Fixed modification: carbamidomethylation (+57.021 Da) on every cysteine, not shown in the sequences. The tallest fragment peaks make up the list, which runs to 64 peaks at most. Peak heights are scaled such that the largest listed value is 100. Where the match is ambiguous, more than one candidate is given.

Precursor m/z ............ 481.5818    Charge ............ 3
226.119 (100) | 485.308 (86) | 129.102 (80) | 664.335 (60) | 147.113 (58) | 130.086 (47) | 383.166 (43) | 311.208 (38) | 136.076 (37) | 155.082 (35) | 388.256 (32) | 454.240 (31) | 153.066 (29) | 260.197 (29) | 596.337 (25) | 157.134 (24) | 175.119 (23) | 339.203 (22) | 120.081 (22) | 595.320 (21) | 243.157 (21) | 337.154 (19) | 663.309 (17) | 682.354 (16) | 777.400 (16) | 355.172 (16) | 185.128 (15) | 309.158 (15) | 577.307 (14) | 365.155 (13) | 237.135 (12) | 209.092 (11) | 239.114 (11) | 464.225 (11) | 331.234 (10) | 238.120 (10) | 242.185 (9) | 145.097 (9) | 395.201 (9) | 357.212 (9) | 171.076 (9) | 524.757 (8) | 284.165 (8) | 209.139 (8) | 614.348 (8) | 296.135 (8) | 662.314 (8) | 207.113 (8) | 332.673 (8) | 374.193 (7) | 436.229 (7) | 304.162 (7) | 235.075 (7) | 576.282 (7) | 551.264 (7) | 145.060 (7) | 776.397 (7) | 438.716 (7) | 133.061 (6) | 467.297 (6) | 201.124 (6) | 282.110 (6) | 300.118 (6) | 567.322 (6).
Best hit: SGTHVLSM(ox)EPGALK (0.99)
PTMs: oxidation on M8
Calculated monoisotopic mass: 1441.7235 Da
Precursor mass error: +0.0 ppm
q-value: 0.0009
Peptide ends: one end was not made by the enzyme
Order not fixed by the main ion series: S1-G2, T3-H4, V5-L6
What each peak is:
- 147.113: y(1) +K
- 260.197: y(2) +L
- 331.234: y(3) +A
- 388.256: y(4) +G
- 485.308: y(5) +P
- 243.157: y(5)^2+
- 614.348: y(6) +E
- 145.060: b(2) +SG
- 383.166: b(4) +TH
- 595.320: b(6) +VL
- 682.354: b(7) +S
- 129.102: y(1)-18
- 130.086: y(1)-17
- 242.185: y(2)-18
- 596.337: y(6)-18
- 365.155: b(4)-18
- 464.225: b(5)-18
- 577.307: b(6)-18
- 664.335: b(7)-18
- 332.673: b(7)-18^2+
- 355.172: a(4)
- 567.322: a(6)
- 226.119: PGA internal
- 296.135: GTH internal
- 339.203: PGAL internal
- 395.201: GTHV internal

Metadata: Proteolysis: trypsin. The instrument used was Q Exactive.